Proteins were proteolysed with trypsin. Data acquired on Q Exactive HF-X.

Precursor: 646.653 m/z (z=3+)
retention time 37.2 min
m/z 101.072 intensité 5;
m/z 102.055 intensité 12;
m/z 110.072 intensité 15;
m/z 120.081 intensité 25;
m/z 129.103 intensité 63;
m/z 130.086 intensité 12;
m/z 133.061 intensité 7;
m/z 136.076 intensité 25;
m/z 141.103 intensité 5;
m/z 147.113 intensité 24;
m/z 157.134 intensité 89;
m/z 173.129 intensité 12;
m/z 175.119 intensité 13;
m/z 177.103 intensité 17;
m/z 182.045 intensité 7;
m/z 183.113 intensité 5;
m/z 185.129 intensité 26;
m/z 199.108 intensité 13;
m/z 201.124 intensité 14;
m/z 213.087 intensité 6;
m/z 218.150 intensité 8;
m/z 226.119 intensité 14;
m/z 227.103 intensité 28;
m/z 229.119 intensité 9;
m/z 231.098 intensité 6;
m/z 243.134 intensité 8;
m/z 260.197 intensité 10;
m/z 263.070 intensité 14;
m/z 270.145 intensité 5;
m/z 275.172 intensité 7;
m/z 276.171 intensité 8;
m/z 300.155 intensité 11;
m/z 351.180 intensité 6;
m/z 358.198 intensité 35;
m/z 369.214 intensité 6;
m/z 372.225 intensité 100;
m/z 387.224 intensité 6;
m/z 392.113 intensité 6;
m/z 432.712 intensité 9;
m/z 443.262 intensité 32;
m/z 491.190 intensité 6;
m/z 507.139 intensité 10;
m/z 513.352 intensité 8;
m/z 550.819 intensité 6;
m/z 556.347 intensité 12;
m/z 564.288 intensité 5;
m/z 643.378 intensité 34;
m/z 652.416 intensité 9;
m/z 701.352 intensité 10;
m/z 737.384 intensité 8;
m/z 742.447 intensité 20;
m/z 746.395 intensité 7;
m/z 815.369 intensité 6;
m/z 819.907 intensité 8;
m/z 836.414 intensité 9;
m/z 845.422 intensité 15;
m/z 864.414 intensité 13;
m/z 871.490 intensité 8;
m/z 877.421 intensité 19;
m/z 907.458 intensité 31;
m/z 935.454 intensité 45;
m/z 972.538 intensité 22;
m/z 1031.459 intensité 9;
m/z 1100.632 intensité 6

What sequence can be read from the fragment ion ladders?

A neutral mass of 1936.937 Da follows from the precursor at m/z 646.653 with charge 3+.

The y-ion series, read from the C-terminus, with a start of 19.018 (water plus a proton):
y1 147.113: +128.095 = K
y2 218.150: +71.037 = A
y3 275.172: +57.022 = G
y4 372.225: +97.053 = P
y5 443.262: +71.037 = A
y6 556.347: +113.085 = L/I
y7 643.378: +87.031 = S
y8 742.447: +99.069 = V
y9 871.490: +129.043 = E
y10 972.538: +101.048 = T
y11 1100.632: +128.094 = K
Subtract the last y ion from the whole peptide (MH+): 837.31 = an unread stretch

b series, read from the N-terminus, beginning at a proton (1.007):
b2 185.129: +184.122 = a gap (could be A + L/I, in either order)
b3 300.155: +115.026 = D

From b 300.155, y 1100.632 and the neutral mass: 538.16 = an unread stretch

From these steps alone: [gap 184.122]D[gap 538.16]KTEVSLAPGAK. Mass does not tell L from I, so L stands for either.

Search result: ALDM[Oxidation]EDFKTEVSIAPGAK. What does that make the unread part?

184.122 = AL (calculated 184.121)
538.16 = M[Oxidation]EDF (calculated 538.173)
Its calculated mass is 1936.945 Da, and the precursor gives 1936.937.

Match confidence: 99%
Peak assignments:
102.055 → immonium E
120.081 → immonium F
129.103 → y1-H2O
130.086 → y1-NH3
147.113 → y1
157.134 → a2
185.129 → b2
201.124 → y2-NH3
213.087 → int TE-H2O
218.150 → y2
226.119 → int APG
229.119 → int LD
231.098 → int TE
263.070 → int DM[Oxidation]
275.172 → y3
276.171 → int FK
300.155 → b3
369.214 → int SIAP
372.225 → y4
392.113 → int DM[Oxidation]E
443.262 → y5
507.139 → int DM[Oxidation]ED
550.819 → y11++
556.347 → y6
643.378 → y7
737.384 → y14-H2O++
742.447 → y8
746.395 → y14++
819.907 → y15++
845.422 → y16-CH4SO++
871.490 → y9
877.421 → y16++
972.538 → y10
1100.632 → y11